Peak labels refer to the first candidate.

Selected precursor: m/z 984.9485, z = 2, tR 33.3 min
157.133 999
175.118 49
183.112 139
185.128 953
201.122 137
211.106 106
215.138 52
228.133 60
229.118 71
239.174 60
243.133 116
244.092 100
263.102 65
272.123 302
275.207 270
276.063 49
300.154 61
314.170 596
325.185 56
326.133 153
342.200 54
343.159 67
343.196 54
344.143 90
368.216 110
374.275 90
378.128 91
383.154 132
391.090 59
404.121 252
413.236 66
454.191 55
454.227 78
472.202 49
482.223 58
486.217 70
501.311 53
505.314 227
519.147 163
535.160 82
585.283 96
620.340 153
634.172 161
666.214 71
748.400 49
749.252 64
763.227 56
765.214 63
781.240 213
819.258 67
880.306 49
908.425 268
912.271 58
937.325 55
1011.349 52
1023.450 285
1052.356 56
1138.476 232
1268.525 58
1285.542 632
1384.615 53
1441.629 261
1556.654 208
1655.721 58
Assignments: 275.207: y2 +KK, 374.275: y3 +V, 505.314: y4 +M, 620.340: y5 +D, 748.400: y6 +Q, 908.425: y7 +C(cam), 1023.450: y8 +D, 1138.476: y9 +D, 1285.542: y10 +F, 1384.615: y11 +V, 1441.629: y12 +G, 1556.654: y13 +D, 1655.721: y14 +V, 185.128: b2 +AL, 314.170: b3 +E, 413.236: b4 +V, 585.283: b6 +DG, 1268.525: y10-NH3, 157.133: a2, 201.122: internal-EV-CO, 211.106: internal-EV-H2O, 215.138: internal-LE-CO, 229.118: internal-EV, 243.133: internal-LE, 244.092: internal-QD, 263.102: internal-FD, 272.123: internal-VDG, 276.063: internal-DC(cam), 326.133: internal-EVD-H2O, 342.200: internal-LEV, 344.143: internal-EVD, 378.128: internal-FDD, 391.090: internal-DDC(cam), 404.121: internal-DC(cam)Q, 519.147: internal-DDC(cam)Q, 535.160: internal-C(cam)QDM
Candidate: ALEVDGVFDDC(cam)QDMVKK [99%]
Monoisotopic mass: 1967.8969 Da
Precursor mass error: -7.3 ppm
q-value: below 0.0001
Protein: Threonine synthase (Fjoh_2573, A5FGS5)
Position in protein: 182-198
Taxon: Flavobacterium johnsoniae
Neutral mass: 1967.882 Da

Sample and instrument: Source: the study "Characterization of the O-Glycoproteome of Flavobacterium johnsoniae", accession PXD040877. In terms of species, the sample is from Flavobacterium johnsoniae UW101. Recorded for this sample: strain: UW101; material: soluble fraction; extract: SDS-PAGE gel bands, trypsin digest. The sample was digested using trypsin. Data were collected on Orbitrap Fusion Lumos.